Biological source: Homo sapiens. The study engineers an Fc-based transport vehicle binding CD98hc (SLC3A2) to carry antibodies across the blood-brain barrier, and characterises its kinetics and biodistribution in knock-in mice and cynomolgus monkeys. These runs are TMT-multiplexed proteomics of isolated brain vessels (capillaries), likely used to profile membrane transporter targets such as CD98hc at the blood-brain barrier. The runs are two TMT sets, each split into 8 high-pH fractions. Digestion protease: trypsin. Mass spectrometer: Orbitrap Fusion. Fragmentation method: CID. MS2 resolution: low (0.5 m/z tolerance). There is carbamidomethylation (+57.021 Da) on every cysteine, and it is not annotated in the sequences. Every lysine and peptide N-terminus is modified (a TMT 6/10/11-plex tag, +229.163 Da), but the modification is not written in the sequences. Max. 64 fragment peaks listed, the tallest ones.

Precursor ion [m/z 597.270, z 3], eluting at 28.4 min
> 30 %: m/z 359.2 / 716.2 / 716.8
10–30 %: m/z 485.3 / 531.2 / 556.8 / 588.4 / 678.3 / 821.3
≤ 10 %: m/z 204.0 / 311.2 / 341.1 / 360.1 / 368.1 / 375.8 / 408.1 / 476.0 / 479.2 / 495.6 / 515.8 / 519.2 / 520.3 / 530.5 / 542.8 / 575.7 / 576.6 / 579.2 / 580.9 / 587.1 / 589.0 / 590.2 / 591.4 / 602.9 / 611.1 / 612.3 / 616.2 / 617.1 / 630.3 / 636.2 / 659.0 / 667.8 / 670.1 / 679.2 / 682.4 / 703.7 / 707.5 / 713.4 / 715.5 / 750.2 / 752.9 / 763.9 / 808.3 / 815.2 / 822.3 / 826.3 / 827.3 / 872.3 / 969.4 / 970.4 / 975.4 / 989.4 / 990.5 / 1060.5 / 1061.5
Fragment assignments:
359.2  y3
531.2  y5
678.3  y6
408.1  y7++
872.3  y8
969.4  y9
485.3  y9++
636.2  y12++
519.2  b2
590.2  b3
750.2  b4
821.3  b5
975.4  b7
556.8  b8++
630.3  b9++
716.2  b11++
808.3  b13++
360.1  y3 M+1
679.2  y6 M+1
822.3  b5 M+1
970.4  y9 M+1
Top candidate: CEACAPGHFGDPSR
Certainty: firm
Other candidates: none in contention
Molecular formula: C71[13C]4H113N22[15N]O24S2 | Explained intensity: 65% | Bonds covered: 10 of 13 | Source protein: Laminin subunit beta-2 (LAMB2, P55268) | Observed mass: 1788.788 Da | Residues the ladder does not order: C1-E2, G10-D11, P12-S13